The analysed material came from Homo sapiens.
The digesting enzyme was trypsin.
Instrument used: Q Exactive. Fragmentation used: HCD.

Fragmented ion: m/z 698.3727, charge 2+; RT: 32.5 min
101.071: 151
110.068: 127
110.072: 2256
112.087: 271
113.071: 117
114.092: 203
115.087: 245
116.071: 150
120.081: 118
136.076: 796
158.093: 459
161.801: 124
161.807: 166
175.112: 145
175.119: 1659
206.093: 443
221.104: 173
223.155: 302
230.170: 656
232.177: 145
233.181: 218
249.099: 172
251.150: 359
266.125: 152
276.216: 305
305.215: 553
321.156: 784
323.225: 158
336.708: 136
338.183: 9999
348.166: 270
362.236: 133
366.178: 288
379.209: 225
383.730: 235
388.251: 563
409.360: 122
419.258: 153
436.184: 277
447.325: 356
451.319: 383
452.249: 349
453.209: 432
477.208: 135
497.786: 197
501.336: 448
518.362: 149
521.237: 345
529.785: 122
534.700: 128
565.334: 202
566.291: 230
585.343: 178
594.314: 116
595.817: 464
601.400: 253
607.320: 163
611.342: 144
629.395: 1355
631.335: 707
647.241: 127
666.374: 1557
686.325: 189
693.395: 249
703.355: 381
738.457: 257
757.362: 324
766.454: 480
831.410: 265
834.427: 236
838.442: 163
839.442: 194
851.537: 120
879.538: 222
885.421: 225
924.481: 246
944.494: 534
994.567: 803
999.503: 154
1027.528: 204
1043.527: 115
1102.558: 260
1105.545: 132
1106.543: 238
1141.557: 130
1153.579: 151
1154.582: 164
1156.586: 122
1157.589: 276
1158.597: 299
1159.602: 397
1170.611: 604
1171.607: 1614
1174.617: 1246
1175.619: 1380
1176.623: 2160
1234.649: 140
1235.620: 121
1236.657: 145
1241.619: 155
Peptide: [TMTpro]-M[Oxidation]LQHIDYR
P(correct): 99%
Molecular formula: C55[13C]7H99N15[15N]2O17S
Observed mass: 1394.731 Da
Fragment matches:
y1: 175.119
y2: 338.183
y3: 453.209
y4: 566.291
y5: 703.355
y6: 831.410
y7: 944.494
b1: 452.249
b2: 565.334
b3: 693.395
b6^2: 529.785
y1-NH3: 158.093
y2-NH3: 321.156
y3-NH3: 436.184
y5-NH3: 686.325
b2-CH4SO: 501.336
b3-CH4SO: 629.395
b4-CH4SO: 766.454
b5-CH4SO: 879.538
b6-CH4SO: 994.567
precursor-CH4SO^2: 666.374
int(HI-CO): 223.155
int(HI): 251.150
int(QH): 266.125
int(HID): 366.178
int(LQH): 379.209
Q immonium: 101.071
H immonium: 110.072
R-NH3 immonium: 112.087
Y immonium: 136.076
whole tag: 305.215